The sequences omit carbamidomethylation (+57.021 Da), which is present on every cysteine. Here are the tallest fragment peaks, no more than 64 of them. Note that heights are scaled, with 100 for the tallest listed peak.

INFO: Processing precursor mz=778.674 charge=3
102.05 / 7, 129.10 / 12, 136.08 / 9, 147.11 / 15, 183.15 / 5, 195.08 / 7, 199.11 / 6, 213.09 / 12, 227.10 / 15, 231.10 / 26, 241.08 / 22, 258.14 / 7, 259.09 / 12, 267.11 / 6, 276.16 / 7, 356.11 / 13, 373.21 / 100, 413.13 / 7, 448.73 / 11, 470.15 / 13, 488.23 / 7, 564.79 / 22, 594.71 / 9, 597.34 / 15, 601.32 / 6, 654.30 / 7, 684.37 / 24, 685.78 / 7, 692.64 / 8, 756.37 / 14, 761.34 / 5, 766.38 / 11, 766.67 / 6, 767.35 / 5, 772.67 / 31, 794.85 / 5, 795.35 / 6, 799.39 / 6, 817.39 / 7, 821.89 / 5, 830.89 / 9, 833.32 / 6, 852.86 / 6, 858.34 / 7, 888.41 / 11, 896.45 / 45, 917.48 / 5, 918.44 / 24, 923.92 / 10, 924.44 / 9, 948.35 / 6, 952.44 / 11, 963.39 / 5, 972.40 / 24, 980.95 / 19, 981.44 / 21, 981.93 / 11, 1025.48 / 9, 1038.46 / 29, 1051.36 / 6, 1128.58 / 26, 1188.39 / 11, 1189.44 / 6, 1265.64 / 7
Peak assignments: 147.11 [y1 +K]; 276.16 [y2 +E]; 373.21 [y3 +P]; 488.23 [y4 +D]; 601.32 [y5 +L]; 817.39 [y7 +SE]; 918.44 [y8 +T]; 1128.58 [y10 +PL]; 564.79 [y10++]; 1265.64 [y11 +H]; 766.38 [y13++ +HE]; 830.89 [y14++ +E]; 888.41 [y15++ +D]; 952.44 [y17++ +GA]; 980.95 [y18++ +G]; 654.30 [y18+++]; 1038.46 [y19++ +D]; 692.64 [y19+++]; 259.09 [b2 +EE]; 129.10 [y1-H2O]; 258.14 [y2-H2O]; 799.39 [y7-H2O]; 821.89 [y14-H2O++]; 241.08 [b2-H2O]; 356.11 [b3-H2O]; 413.13 [b4-H2O]; 470.15 [b5-H2O]; 1051.36 [b10-H2O]; 594.71 [b11-H2O++]; 858.34 [b16-H2O++]; 972.40 [b18-H2O++]; 102.05 [a1]; 231.10 [a2]; 772.67 [precursor-H2O+++]; 199.11 [int(PE-CO)]; 213.09 [int(DP)]; 227.10 [int(PE)]; 267.11 [int(EH)]; 981.44 [y18++ isotope]; 981.93 [y18++ 2nd isotope]
Proposed peptide: EEDGGADEHEHPLTSELDPEK (secure, 99%)
Molecular formula: C96H144N26O42
Bond coverage: 15 of 20
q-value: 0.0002
Measured neutral mass: 2333.000 Da
Order taken from the database: G5-A6, H9-E10, P12-L13, S15-E16

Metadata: Experimental condition: run type: standard; material: synthetic tryptic peptide pool. Which instrument and fragmentation? Orbitrap Fusion ETD and HCD. No biological sample was used; the peptides were synthesised.